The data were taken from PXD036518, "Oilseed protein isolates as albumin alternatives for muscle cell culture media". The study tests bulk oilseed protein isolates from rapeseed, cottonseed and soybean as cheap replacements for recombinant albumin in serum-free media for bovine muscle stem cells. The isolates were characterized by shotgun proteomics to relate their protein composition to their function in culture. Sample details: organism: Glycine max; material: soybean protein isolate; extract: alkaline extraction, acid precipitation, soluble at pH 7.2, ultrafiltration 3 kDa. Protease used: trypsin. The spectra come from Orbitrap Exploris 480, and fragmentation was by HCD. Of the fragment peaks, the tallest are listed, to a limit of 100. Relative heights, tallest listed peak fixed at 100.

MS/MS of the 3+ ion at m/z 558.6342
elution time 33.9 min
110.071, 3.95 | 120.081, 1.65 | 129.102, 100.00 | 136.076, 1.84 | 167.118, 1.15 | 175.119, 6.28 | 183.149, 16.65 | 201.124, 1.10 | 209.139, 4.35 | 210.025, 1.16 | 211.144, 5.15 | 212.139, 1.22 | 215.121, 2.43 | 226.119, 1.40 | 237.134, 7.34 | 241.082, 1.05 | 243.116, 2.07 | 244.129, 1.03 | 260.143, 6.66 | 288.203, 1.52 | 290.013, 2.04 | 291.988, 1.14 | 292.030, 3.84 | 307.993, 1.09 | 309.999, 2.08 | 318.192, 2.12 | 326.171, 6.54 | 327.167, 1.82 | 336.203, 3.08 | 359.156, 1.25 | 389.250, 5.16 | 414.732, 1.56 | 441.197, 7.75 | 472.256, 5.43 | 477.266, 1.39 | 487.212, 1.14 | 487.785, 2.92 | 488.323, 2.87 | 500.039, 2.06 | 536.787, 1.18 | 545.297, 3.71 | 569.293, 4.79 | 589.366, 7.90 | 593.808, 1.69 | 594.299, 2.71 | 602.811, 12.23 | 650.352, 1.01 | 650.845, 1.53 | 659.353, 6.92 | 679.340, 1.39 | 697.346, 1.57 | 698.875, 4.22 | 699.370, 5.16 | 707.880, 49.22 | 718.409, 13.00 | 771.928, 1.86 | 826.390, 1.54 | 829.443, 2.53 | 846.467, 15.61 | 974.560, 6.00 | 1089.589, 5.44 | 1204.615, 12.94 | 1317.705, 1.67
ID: MKPIDDKQETVTIR, almost certain
Chemical formula: C71H124N20O24S | Monoisotopic mass: 1672.8818 Da | Precursor mass error: -0.6 ppm | Precursor neutral mass: 1672.881 Da
What each peak is: y1 175.119, int(PI-CO) 183.149, int(TV) 201.124, int(PI) 211.144, b2-NH3 243.116, int(DK) 244.129, b2 260.143, y2 288.203, int(PID) 326.171, int(DDK) 359.156, y3 389.250, y7-H2O^2 414.732, int(PIDD) 441.197, y12^3 472.256, int(DDKQ) 487.212, y8^2 487.785, y4 488.323, y9-NH3^2 536.787, y9^2 545.297, int(PIDDK) 569.293, y5 589.366, y10-H2O^2 593.808, y10-NH3^2 594.299, y10^2 602.811, y11-H2O^2 650.352, y11-NH3^2 650.845, y11^2 659.353, y12-H2O^2 698.875, y12-NH3^2 699.370, y12^2 707.880, y6 718.409, y13^2 771.928, y7-NH3 829.443, y7 846.467, y8 974.560, y9 1089.589, y10 1204.615, y11 1317.705